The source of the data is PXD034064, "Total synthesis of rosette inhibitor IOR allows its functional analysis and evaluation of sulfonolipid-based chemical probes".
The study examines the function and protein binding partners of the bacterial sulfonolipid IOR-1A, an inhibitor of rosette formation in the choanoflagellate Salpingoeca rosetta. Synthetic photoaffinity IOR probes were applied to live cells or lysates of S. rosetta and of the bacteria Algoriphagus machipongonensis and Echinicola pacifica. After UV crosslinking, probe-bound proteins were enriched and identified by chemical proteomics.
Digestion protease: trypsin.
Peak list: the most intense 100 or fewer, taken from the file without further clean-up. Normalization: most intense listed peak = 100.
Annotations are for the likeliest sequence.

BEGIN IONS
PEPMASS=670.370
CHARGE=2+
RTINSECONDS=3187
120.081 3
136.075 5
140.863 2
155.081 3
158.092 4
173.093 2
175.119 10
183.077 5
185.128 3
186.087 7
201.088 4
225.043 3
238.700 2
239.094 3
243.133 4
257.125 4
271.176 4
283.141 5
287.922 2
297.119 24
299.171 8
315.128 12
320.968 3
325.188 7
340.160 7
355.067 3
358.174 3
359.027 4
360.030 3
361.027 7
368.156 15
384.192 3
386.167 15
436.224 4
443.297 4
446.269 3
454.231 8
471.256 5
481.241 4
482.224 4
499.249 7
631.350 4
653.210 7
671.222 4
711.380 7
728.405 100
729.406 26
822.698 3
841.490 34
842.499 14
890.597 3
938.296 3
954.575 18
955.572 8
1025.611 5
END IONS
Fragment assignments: y1 at 175.119, y4 at 446.269, y6 at 631.350, y7 at 728.405, y8 at 841.490, y9 at 954.575, y10 at 1025.611, b2 at 201.088, b3 at 315.128, b4 at 386.167, b5 at 499.249, y1-NH3 at 158.092, y2-NH3 at 271.176, y7-NH3 at 711.380, b2-H2O at 183.077, b3-H2O at 297.119, b4-H2O at 368.156, b5-H2O at 481.241, b5-NH3 at 482.224, a2 at 173.093, a4 at 358.174, a5 at 471.256, int(PG) at 155.081, int(AL) at 185.128, int(AN) at 186.087, int(ANA) at 257.125, int(PGQ) at 283.141, int(NAL) at 299.171, y7 isotope at 729.406, y8 isotope at 842.499, y9 isotope at 955.572
Peptide call: EANALLPGQTGIR
P(correct): 99%
Other contenders: none in contention
PTMs: none
Monoisotopic mass: 1338.7256 Da
Explained intensity: 79%
Backbone bonds with an ion: 8 of 12
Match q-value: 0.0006
Protein match: Villin-1 (PTSG_03104, F2U488)
Residues: 251-263
Taxon: Salpingoeca rosetta
Residues whose order the peaks leave open: E1-A2, G8-Q9, T10-I12